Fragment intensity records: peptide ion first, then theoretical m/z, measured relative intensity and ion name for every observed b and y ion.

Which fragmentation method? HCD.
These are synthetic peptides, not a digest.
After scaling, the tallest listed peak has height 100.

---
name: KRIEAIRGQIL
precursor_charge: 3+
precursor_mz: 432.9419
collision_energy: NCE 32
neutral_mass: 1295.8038
mz_array: [132.102, 245.186, 285.203, 434.280, 462.791, 526.820, 527.330, 583.362, 584.862, 586.367, 598.367, 699.451, 711.451, 770.488, 1052.632]
intensity_array: [18, 2, 1, 2, 8, 100, 46, 19, 1, 2, 1, 1, 1, 1, 1]
assignment: ["y1", "y2", "b2", "b7++", "b8++", "b9++", "b4", "b10++", "y10++", "y5", "b5", "y6", "b6", "y7", "b9"]

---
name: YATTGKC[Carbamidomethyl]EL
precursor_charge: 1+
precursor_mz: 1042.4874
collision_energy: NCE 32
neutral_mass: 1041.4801
mz_array: [235.108, 336.155, 421.175, 494.225, 549.270, 606.292, 622.320, 707.339, 782.350, 808.387, 911.393]
intensity_array: [69, 31, 51, 33, 74, 89, 57, 39, 100, 48, 58]
assignment: ["b2", "b3", "y3", "b5", "y4", "y5", "b6", "y6", "b7", "y7", "b8"]

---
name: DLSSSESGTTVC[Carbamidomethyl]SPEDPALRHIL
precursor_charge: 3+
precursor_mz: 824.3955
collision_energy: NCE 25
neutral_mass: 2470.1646
mz_array: [132.102, 229.118, 245.186, 316.150, 382.245, 410.264, 580.825, 624.341, 704.356, 753.890, 804.414, 819.520, 854.938, 883.449, 926.965, 991.486, 1035.002, 1078.518, 1122.034, 1160.642]
intensity_array: [6, 77, 4, 34, 5, 9, 14, 18, 27, 17, 25, 46, 20, 48, 100, 30, 53, 53, 85, 13]
assignment: ["y1", "b2", "y2", "b3", "y3", "y7++", "y10++", "y11++", "y12++", "y13++", "y14++", "y7", "y15++", "y16++", "y17++", "y18++", "y19++", "y20++", "y21++", "y10"]

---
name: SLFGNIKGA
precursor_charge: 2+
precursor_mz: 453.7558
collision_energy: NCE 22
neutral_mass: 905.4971
mz_array: [147.076, 201.123, 275.171, 348.192, 353.698, 388.255, 405.213, 409.232, 410.240, 502.298, 519.256, 559.320, 632.340, 706.388, 760.435, 817.457, 819.472]
intensity_array: [3, 41, 6, 6, 34, 3, 1, 1, 3, 4, 1, 31, 2, 100, 1, 1, 1]
assignment: ["y2", "b2", "y3", "b3", "y7++", "y4", "b4", "b8++", "y8++", "y5", "b5", "y6", "b6", "y7", "b7", "b8", "y8"]

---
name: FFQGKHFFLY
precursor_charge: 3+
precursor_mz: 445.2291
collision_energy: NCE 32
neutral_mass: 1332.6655
mz_array: [182.081, 295.144, 295.165, 373.193, 423.203, 446.727, 520.261, 520.272, 608.319, 745.378, 892.446, 911.477, 1039.515, 1039.536]
intensity_array: [100, 19, 10, 14, 7, 18, 6, 6, 4, 35, 32, 5, 5, 5]
assignment: ["y1", "b2", "y2", "b6++", "b3", "b7++", "b8++", "y8++", "b5", "b6", "b7", "y7", "b8", "y8"]

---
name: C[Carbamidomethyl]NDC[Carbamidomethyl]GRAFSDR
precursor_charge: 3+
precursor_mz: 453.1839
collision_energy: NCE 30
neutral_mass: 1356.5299
mz_array: [175.119, 275.081, 376.196, 377.178, 390.108, 404.707, 484.722, 524.246, 542.235, 595.283, 599.257]
intensity_array: [41, 3, 3, 24, 3, 47, 100, 11, 91, 15, 85]
assignment: ["y1", "b2", "y6++", "y3", "b3", "y7++", "y8++", "y4", "y9++", "y5", "y10++"]

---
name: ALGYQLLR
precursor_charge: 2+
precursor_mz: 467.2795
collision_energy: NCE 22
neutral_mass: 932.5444
mz_array: [175.119, 185.128, 242.150, 265.176, 288.203, 346.708, 375.219, 401.287, 405.213, 431.761, 529.346, 533.272, 646.356, 692.409, 749.430, 759.440, 862.515]
intensity_array: [4, 38, 7, 1, 4, 2, 4, 7, 2, 15, 17, 1, 1, 8, 100, 1, 1]
assignment: ["y1", "b2", "b3", "y4++", "y2", "y5++", "y6++", "y3", "b4", "y7++", "y4", "b5", "b6", "y5", "y6", "b7", "y7"]

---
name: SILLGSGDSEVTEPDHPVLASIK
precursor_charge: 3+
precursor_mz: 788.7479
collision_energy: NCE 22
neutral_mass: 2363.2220
mz_array: [147.113, 201.123, 260.197, 314.207, 347.229, 418.266, 427.292, 484.313, 531.350, 538.809, 571.345, 603.330, 628.366, 653.854, 703.388, 727.471, 743.393, 767.909, 811.425, 864.530, 868.939, 897.449, 940.965, 969.476, 979.557, 1026.018, 1058.536, 1076.610, 1082.560, 1205.652, 1288.627, 1306.700, 1405.769]
intensity_array: [1, 21, 1, 42, 1, 1, 12, 3, 1, 3, 2, 1, 1, 2, 2, 2, 1, 1, 5, 1, 4, 16, 20, 100, 1, 37, 1, 6, 18, 1, 1, 2, 1]
assignment: ["y1", "b2", "y2", "b3", "y3", "y4", "b4", "b5", "y5", "y10++", "b6", "y11++", "b7", "y12++", "y13++", "y7", "b8", "y14++", "y15++", "y8", "y16++", "y17++", "y18++", "y19++", "y9", "y20++", "b11", "y10", "y21++", "y11", "b13", "y12", "y13"]

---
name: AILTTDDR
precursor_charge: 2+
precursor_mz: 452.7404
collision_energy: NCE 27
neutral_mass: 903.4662
mz_array: [175.119, 185.128, 253.614, 290.146, 298.213, 304.138, 360.680, 399.260, 405.173, 417.222, 506.221, 607.268, 720.352, 833.436]
intensity_array: [6, 42, 1, 15, 5, 1, 5, 1, 4, 1, 22, 58, 100, 1]
assignment: ["y1", "b2", "y4++", "y2", "b3", "y5++", "y6++", "b4", "y3", "y7++", "y4", "y5", "y6", "y7"]

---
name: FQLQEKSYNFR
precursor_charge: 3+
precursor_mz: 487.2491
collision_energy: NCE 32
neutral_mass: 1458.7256
mz_array: [175.119, 276.134, 322.187, 389.218, 407.714, 431.227, 436.230, 472.235, 517.277, 536.265, 592.807, 599.294, 646.320, 656.836, 686.326, 814.421, 943.463, 1071.522]
intensity_array: [18, 49, 9, 4, 9, 2, 18, 10, 3, 20, 100, 21, 3, 22, 57, 24, 28, 5]
assignment: ["y1", "b2", "y2", "b3", "y6++", "b7++", "y3", "y7++", "b4", "y8++", "y9++", "y4", "b5", "y10++", "y5", "y6", "y7", "y8"]

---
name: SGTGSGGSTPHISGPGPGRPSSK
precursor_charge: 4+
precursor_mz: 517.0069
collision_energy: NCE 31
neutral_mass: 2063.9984
mz_array: [145.061, 147.113, 234.145, 246.108, 303.130, 364.706, 390.162, 393.217, 418.230, 426.230, 441.743, 458.581, 470.254, 492.264, 513.770, 521.274, 540.281, 559.289, 570.312, 588.299, 607.306, 631.352, 638.841, 640.989, 687.368, 728.405, 737.892, 781.408, 785.426, 809.918, 838.429, 881.945, 910.456, 939.501, 1026.533, 1139.617]
intensity_array: [49, 11, 3, 27, 7, 23, 6, 2, 10, 8, 26, 38, 21, 12, 57, 4, 31, 100, 40, 82, 43, 7, 24, 4, 91, 19, 18, 10, 13, 30, 60, 10, 5, 10, 17, 6]
assignment: ["b2", "y1", "y2", "b3", "b4", "y7++", "b5", "y8++", "y4", "y13+++", "y9++", "y14+++", "y10++", "y15+++", "y11++", "y16+++", "y17+++", "y18+++", "y12++", "y19+++", "y20+++", "y6", "y13++", "y21+++", "y14++", "y7", "y15++", "y16++", "y8", "y17++", "y18++", "y19++", "y20++", "y10", "y11", "y12"]

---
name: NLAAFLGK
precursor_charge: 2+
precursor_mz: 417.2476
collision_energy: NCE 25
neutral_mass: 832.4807
mz_array: [147.113, 204.134, 228.134, 299.171, 317.218, 360.226, 370.208, 535.324, 606.361, 687.382, 719.445]
intensity_array: [35, 11, 24, 7, 12, 5, 2, 24, 100, 3, 6]
assignment: ["y1", "y2", "b2", "b3", "y3", "y7++", "b4", "y5", "y6", "b7", "y7"]

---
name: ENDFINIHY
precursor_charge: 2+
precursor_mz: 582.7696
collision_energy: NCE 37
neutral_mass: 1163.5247
mz_array: [182.081, 244.093, 319.140, 359.120, 432.224, 506.188, 546.267, 659.351, 806.420, 921.446]
intensity_array: [1, 4, 100, 6, 11, 1, 26, 22, 5, 3]
assignment: ["y1", "b2", "y2", "b3", "y3", "b4", "y4", "y5", "y6", "y7"]